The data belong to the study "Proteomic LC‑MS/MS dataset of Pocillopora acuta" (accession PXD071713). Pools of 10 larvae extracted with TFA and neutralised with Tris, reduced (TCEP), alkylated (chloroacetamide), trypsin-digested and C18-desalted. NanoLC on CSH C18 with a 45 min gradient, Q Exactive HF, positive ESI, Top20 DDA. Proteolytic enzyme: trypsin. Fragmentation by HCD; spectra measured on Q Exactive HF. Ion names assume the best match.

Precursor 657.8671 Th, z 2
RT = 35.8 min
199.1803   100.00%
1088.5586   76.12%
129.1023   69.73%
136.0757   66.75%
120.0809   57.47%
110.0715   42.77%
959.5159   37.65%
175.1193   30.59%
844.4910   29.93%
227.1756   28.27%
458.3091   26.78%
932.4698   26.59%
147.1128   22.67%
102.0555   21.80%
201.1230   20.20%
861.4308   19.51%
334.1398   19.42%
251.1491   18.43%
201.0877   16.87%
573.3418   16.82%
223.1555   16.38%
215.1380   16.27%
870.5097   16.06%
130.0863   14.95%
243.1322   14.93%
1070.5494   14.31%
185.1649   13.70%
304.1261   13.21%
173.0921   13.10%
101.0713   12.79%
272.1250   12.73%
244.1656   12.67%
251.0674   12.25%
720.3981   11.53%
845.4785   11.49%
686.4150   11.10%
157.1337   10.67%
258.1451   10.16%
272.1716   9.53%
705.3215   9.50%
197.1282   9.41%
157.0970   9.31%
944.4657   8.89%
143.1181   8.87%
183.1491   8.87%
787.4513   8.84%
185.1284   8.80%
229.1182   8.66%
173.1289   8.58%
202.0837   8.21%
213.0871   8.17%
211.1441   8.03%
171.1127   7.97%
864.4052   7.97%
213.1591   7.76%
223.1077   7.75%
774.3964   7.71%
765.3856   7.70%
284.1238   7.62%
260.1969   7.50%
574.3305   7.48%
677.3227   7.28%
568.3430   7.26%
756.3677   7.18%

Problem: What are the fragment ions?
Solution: {"imm. E": 102.0555, "y1": 175.1193, "a2": 199.1803, "b2": 227.1756, "y4": 458.3091, "y5": 573.3418, "y6": 686.4150, "y8": 844.4910, "y9": 959.5159, "y10-H2O": 1070.5494, "y10": 1088.5586}

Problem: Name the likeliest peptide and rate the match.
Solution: LIEDGTLDALVR
Posterior probability: 99%
Likely also present: VGDIASELDELR [z=2] - b2 157.0970, b3 272.1250, y6 774.3964, y7 861.4308, y8 932.4698